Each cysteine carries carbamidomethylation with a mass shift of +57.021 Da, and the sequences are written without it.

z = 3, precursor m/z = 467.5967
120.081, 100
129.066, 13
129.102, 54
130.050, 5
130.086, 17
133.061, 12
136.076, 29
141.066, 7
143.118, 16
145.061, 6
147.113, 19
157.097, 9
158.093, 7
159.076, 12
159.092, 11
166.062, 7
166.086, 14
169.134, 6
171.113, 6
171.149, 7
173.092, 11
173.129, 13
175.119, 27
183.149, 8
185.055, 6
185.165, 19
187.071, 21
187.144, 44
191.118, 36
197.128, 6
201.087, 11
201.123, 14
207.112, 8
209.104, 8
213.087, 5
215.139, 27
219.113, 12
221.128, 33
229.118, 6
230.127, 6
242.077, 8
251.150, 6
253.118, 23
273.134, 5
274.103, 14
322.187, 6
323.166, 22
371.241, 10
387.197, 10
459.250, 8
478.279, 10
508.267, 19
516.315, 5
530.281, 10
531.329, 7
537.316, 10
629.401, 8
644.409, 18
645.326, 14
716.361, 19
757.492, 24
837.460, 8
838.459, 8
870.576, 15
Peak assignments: 147.11 (y1), 531.33 (y4), 644.41 (y5), 757.49 (y6), 870.58 (y7), 129.07 (b2), 129.10 (y1-H2O), 130.09 (y1-NH3)
Best candidate: AGESGEIILRLDK
Est. probability: 90%
Modifications: none | Calculated mass: 1399.7671 Da | Share of listed intensity explained: 17% | Cleavages seen: 6 of 12 | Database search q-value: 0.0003 | Source protein: AMP-binding protein (TDE_0040, Q73RP5) | Taxon: Treponema denticola

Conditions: Organism: Treponema denticola ATCC 35405. Digestion was done with trypsin. For these measurements the instrument was Q Exactive.